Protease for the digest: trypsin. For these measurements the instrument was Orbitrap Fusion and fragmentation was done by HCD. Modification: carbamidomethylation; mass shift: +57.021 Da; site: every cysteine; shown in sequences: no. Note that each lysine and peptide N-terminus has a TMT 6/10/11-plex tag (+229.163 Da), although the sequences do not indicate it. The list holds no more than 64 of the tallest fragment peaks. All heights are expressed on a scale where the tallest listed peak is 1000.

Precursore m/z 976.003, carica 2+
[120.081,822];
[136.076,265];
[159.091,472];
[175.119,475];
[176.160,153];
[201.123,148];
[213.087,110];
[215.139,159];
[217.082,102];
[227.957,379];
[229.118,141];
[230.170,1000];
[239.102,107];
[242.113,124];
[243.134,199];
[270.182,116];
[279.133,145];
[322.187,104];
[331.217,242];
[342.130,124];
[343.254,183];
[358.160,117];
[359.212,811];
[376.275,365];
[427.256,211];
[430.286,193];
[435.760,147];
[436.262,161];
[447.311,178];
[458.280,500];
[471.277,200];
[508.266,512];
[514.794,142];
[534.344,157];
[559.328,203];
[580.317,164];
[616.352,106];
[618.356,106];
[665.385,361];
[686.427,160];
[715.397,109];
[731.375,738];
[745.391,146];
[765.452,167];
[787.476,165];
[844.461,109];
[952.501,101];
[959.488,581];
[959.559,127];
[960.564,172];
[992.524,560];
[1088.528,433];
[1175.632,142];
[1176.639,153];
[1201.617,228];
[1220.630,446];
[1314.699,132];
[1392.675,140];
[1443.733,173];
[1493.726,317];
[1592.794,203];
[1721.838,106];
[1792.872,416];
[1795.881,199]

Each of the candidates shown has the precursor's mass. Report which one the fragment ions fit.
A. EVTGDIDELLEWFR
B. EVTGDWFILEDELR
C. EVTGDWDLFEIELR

Option: A; peptide: EVTGDIDELLEWFR. Totals of matched b and y ions: 19 for A, 10 for B and 10 for C.

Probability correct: 0.99
Labelled peaks:
y1 175.119
y2 322.187
y3 508.266
y7 992.524
y9 1220.630
y11 1392.675
y12 1493.726
y13 1592.794
b1 359.212
b2 458.280
b3 559.328
b4 616.352
b5 731.375
b6 844.461
b7 959.488
b8 1088.528
b9 1201.617
b10 1314.699
b11 1443.733
a1 331.217
a2 430.286
internal VT 201.123
internal EL-28 215.139
internal DI 229.118
internal EL 243.134
internal IDE 358.160
F immonium 120.081
W immonium 159.091
whole tag 230.170